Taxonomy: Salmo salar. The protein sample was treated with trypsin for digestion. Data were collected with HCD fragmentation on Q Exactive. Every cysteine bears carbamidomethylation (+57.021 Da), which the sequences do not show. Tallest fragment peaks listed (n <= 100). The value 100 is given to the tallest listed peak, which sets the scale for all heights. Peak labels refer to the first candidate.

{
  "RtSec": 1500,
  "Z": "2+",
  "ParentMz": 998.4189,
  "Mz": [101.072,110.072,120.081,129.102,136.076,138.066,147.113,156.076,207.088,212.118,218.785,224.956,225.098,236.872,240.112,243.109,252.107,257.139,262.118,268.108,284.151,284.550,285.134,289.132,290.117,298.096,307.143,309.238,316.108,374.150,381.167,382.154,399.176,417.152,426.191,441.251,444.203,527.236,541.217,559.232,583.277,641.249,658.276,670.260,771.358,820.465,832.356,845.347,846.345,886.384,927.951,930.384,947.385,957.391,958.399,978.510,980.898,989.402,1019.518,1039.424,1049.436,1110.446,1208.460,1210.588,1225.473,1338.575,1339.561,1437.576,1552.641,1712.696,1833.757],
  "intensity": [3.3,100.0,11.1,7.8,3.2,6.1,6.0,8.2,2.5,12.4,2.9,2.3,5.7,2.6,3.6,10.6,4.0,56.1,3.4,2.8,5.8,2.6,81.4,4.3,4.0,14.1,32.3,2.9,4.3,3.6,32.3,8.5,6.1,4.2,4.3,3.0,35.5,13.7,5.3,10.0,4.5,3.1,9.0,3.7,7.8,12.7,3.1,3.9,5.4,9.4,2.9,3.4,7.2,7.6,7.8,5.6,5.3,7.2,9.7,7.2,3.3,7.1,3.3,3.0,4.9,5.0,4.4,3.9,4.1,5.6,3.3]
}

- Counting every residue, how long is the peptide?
  Peptide length = 16 residues.

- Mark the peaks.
  147.113 = y1 | 307.143 = y2 | 444.203 = y3 | 559.232 = y4 | 846.345 = y7 | 947.385 = y8 | 1110.446 = y9 | 1225.473 = y10 | 1338.575 = y11 | 285.134 = b2 | 399.176 = b3 | 527.236 = b4 | 658.276 = b5 | 771.358 = b6 | 886.384 = b7 | 1049.436 = b8 | 1552.641 = b13 | 845.347 = b14++ | 129.102 = y1-H2O | 289.132 = y2-H2O | 290.117 = y2-NH3 | 426.191 = y3-H2O | 541.217 = y4-H2O | 670.260 = y5-H2O | 1208.460 = y10-NH3 | 381.167 = b3-H2O | 382.154 = b3-NH3 | 641.249 = b5-NH3 | 257.139 = a2 | 989.402 = parent-H2O++ | 243.109 = int. NQ | 262.118 = int. FN | 298.096 = int. HC | 374.150 = int. NQM | 101.072 = immonium Q | 110.072 = immonium H | 120.081 = immonium F | 136.076 = immonium Y

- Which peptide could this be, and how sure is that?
  HFNQMLDYTSAEN(deam)HCK (confidence 99%)

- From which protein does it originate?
  Lectin (LOC106597314, A0A1S3QVR5), residues 56 to 71.

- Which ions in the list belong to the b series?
  b2, b3, b4, b5, b6, b7, b8, b13 and b14.

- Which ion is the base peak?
  Identity of m/z 110.072: immonium H - the immonium ion of histidine.

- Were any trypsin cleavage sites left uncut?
  Count: 0.